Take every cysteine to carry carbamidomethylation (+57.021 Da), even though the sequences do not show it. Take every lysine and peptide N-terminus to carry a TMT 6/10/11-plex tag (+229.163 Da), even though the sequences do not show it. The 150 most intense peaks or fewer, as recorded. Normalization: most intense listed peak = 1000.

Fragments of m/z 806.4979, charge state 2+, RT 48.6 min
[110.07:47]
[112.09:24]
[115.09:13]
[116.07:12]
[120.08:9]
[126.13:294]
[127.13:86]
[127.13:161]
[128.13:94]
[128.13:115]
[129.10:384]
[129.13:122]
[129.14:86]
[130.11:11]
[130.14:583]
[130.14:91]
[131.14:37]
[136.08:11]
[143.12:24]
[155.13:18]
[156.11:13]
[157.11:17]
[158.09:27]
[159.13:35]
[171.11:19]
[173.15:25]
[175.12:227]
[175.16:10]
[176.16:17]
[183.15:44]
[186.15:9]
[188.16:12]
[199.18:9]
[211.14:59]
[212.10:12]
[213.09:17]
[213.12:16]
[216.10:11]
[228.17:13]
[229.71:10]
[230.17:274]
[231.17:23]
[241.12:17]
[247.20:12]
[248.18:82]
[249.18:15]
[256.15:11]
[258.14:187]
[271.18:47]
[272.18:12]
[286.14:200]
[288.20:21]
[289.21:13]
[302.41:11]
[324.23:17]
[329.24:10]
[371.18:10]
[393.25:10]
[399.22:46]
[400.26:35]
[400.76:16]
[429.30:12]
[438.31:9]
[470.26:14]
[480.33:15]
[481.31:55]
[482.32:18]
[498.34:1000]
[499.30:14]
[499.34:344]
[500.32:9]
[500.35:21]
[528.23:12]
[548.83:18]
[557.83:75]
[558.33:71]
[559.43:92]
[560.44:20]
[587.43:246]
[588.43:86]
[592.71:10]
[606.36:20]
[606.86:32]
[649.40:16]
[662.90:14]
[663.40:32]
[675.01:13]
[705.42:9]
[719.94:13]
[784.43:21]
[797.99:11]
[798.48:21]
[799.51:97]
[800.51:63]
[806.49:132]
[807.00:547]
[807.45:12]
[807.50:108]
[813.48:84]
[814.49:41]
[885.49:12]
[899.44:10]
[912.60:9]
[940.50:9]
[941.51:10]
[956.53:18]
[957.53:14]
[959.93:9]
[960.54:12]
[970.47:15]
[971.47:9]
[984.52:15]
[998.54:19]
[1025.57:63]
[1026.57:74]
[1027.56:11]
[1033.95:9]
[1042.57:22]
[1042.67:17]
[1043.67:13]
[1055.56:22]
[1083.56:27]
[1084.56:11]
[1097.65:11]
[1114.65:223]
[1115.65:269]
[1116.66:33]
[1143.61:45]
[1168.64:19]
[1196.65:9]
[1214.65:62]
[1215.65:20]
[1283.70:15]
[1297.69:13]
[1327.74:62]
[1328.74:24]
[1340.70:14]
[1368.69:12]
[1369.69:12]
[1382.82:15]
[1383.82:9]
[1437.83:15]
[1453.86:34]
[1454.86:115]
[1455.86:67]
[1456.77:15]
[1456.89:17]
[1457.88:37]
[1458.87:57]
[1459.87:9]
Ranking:
1) KPDLSDPILR	0.99
Bond coverage: 8 of 9 | Organism: Synechococcus elongatus | Residues whose order the peaks leave open: P2-D3
What each peak is:
imm(R-17): 112.09
reporter: 126.13
reporter: 127.13
reporter: 127.13
reporter: 128.13
reporter: 128.13
reporter: 129.13
reporter: 129.14
reporter: 130.14
reporter: 130.14
reporter: 131.14
y1-18: 157.11
y1-17: 158.09
y1: 175.12
internal PI-28: 183.15
internal PI: 211.14
internal PD: 213.09
whole tag: 230.17
whole tag iso1: 231.17
y2-17: 271.18
y2-17 iso1: 272.18
y2: 288.20
internal PIL: 324.23
y4-18: 480.33
y4-17: 481.31
y4-17 iso1: 482.32
y4: 498.34
y4 iso1: 499.34
b5^2+: 500.32
y4 iso2: 500.35
internal PDLSD: 528.23
b6-18^2+: 548.83
b6^2+: 557.83
b6^2+ iso1: 558.33
a1: 559.43
a1 iso1: 560.44
b1: 587.43
b1 iso1: 588.43
b7^2+: 606.36
b8^2+: 662.90
precursor-17^2+: 797.99
b3: 799.51
b3 iso1: 800.51
precursor^2+: 806.49
y7: 813.48
y7 iso1: 814.49
b4: 912.60
y9: 1025.57
y9 iso1: 1026.57
y9 iso2: 1027.56
b6: 1114.65
b6 iso1: 1115.65
b6 iso2: 1116.66

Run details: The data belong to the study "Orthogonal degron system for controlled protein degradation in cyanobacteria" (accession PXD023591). The sample under study is from Synechococcus elongatus PCC 7942 = FACHB-805. Acetone precipitation, TFE-assisted reduction/alkylation, trypsin/LysC digestion, C18 StageTip cleanup, TMT labelling and pooling; nanoLC C18 125-min gradient on Q Exactive HF-X, top-15 HCD DDA. The peptides result from digestion with trypsin.